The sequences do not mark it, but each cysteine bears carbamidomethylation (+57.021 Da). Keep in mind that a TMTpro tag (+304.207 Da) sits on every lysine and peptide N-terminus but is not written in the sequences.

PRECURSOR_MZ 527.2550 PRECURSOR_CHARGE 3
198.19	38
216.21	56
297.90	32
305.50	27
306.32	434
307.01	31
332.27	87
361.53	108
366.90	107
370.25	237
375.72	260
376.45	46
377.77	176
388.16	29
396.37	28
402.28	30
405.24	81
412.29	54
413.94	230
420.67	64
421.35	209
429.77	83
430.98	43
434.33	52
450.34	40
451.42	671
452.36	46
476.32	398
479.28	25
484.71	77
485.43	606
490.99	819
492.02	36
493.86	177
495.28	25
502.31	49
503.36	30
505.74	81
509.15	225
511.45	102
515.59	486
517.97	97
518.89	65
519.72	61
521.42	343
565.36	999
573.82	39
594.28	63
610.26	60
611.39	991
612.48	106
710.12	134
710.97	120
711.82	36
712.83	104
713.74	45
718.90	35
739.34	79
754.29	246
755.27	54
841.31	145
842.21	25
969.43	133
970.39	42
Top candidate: ECCSQCK
Conf.: secure
Other candidates: none
Mods: only the fixed ones | Theoretical neutral mass: 1578.7450 Da | Error: -1.1 ppm | Protein match: Ubiquitin carboxyl-terminal hydrolase 48 (USP48, Q86UV5) | Organism: Homo sapiens | Order not shown by the fragments: none
Peak labels: y2^2 (306.32); y3^2 (370.25); b3^2 (377.77); y4^2 (413.94); b4^2 (421.35); y1 (451.42); y1 iso1 (452.36); b5-H2O^2 (476.32); b5^2 (485.43); y5^2 (493.86); parent-H2O^3 (521.42); b6^2 (565.36); y6^2 (573.82); b2 (594.28); y2 (611.39); y2 iso1 (612.48); y3 (739.34); b3 (754.29); b3 iso1 (755.27); b4 (841.31); b4 iso1 (842.21); b5 (969.43); b5 iso1 (970.39)

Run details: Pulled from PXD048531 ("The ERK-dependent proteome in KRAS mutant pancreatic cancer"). The sample under study is from Homo sapiens. Sample conditions: material: cultured cells; health: pancreatic ductal adenocarcinoma (KRAS mutant); extract: total peptides (global proteome); multiplexed conditions: SCH772984 1 uM vs vehicle (DMSO), 1 h and 24 h; fraction: 15. The proteins were cleaved with trypsin. MS2 spectra: CID, acquired on Orbitrap Fusion Lumos. Expect fragment mass errors of up to 0.5 m/z.